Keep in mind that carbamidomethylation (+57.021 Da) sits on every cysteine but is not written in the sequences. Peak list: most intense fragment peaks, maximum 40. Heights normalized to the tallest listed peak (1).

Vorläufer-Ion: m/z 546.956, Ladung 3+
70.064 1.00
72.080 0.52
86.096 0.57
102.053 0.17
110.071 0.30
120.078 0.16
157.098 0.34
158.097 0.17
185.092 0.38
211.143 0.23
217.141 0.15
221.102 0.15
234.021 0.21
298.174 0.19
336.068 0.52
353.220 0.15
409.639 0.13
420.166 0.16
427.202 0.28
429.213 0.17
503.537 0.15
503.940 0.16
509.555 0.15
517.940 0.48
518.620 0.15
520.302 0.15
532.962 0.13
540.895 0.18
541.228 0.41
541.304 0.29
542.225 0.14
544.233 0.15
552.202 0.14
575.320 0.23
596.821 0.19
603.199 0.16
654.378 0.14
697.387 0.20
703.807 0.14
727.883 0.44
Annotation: no ion series assigned
Rank 1: unknown

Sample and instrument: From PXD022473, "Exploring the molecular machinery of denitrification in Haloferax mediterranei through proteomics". Sample source (organism): Haloferax mediterranei ATCC 33500. Experimental condition: strain: R-4 (ATCC 33500); material: membrane fraction (detergent micelles); genotype: wild type; treatment: anaerobic with 50 mM nitrate (denitrifying); time: 6 days anaerobic incubation; medium: 20% salt water with 0.5% yeast extract; extract: Triton X-100 solubilised membrane proteins; method: reversed-phase peptide LC, positive ESI QTOF, Auto MS/MS. Peptides were generated by digestion with trypsin. Fragmentation was done with CID.